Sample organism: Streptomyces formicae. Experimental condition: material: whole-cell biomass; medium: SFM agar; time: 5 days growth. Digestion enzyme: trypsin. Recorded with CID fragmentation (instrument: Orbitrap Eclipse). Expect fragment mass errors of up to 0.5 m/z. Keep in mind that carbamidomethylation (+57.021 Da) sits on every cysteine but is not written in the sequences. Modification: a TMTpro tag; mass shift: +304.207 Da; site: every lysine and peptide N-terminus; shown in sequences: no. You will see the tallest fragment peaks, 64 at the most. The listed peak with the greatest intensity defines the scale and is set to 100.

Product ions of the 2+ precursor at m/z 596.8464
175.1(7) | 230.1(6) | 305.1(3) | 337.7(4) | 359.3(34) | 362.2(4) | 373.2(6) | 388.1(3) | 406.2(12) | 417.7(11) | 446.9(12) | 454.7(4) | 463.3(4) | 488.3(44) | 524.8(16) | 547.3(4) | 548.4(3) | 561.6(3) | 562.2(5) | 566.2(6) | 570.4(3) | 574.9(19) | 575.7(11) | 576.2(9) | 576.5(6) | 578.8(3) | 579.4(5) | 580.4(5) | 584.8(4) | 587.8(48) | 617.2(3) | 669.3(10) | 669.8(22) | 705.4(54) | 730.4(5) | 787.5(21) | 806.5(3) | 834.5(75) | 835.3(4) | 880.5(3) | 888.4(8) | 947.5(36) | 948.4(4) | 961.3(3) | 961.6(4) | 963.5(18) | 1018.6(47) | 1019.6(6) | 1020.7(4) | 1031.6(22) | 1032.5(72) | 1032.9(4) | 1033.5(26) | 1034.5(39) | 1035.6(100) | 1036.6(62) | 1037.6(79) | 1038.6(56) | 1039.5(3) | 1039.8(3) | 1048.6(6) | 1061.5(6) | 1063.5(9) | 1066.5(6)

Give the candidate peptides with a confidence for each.
1) TGLEELAR, probability 0.99

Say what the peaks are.
175.1: y1, 359.3: y3, 488.3: y4, 730.4: y6, 787.5: y7, 406.2: b1, 463.3: b2, 705.4: b4, 834.5: b5, 947.5: b6, 1018.6: b7, 806.5: a5, 587.8: precursor-H2O^2, 835.3: b5 13C, 948.4: b6 13C, 1019.6: b7 13C

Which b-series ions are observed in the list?
b1, b2, b4, b5, b6 and b7.